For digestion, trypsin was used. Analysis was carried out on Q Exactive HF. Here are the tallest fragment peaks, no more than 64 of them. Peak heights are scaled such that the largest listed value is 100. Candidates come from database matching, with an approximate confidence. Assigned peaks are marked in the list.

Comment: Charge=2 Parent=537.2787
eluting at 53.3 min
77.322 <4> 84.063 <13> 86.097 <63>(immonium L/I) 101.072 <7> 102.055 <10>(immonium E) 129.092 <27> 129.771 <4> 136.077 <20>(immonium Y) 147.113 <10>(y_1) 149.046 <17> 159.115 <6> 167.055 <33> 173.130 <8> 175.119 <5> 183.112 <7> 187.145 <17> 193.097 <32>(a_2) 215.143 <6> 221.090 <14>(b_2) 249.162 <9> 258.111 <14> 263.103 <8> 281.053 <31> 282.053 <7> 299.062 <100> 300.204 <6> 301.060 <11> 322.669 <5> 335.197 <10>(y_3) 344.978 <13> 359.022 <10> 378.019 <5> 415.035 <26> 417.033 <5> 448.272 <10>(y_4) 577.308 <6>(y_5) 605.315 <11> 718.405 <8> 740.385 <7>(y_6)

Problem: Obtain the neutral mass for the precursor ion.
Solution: That works out to 1072.543 Da: (m/z − 1.00728) × 2.

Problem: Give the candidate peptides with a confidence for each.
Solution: GYIYEISTK
Confidence: 99%

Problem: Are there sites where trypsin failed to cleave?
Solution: None present.

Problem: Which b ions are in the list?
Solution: b2.

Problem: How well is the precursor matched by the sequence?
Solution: Expected m/z 537.2793; deviation -1.1 ppm.